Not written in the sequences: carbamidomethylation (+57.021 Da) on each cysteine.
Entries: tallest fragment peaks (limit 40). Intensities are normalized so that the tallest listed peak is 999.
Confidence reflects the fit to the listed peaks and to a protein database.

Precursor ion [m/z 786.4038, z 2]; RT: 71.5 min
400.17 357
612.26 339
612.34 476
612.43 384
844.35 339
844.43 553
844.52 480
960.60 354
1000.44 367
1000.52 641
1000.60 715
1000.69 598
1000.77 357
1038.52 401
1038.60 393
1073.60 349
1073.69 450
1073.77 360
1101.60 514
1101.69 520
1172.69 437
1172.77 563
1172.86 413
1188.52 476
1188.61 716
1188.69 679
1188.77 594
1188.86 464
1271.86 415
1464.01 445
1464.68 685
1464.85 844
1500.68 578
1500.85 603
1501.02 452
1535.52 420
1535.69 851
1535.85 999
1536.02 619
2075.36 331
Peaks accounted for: y7 at 844.43 | y9 at 1000.60 | y10 at 1101.69 | y11 at 1188.61 | y15 at 1500.85
Match: APSGASTGVNEALELR
Reliability: good, 90%
Alternative assignments: none in contention
Calculated monoisotopic mass: 1570.7951 Da
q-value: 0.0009
Protein: Enolase (eno, Q6MTZ2)
Residues: 37-52
Precursor neutral mass: 1570.793 Da

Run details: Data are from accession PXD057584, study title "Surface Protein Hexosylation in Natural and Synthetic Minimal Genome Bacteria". Species in the dataset: Mycoplasmoides genitalium G37 and Mycoplasma mycoides subsp. capri str. GM12. The study tests whether the surface protein hexosylation system, which uses hexoses cleaved from exogenous oligosaccharides, is conserved in minimal-genome mycoplasmas, including the synthetic minimal bacterium JCVI-Syn3A. Membrane-enriched proteins were digested and analysed by LC-MS/MS to find hexosylated peptides and sites. The sample: strain: JCVI-Syn3A; material: membrane-enriched cell fraction; genotype: synthetic minimal genome; medium: SP4 medium with 3 mg/mL maltose; time: stationary phase; extract: trypsin/Lys-C digest, C18 cleanup. The protease here was trypsin. MS/MS acquired on LTQ Orbitrap Velos Pro. Expect fragment mass errors of up to 0.5 m/z.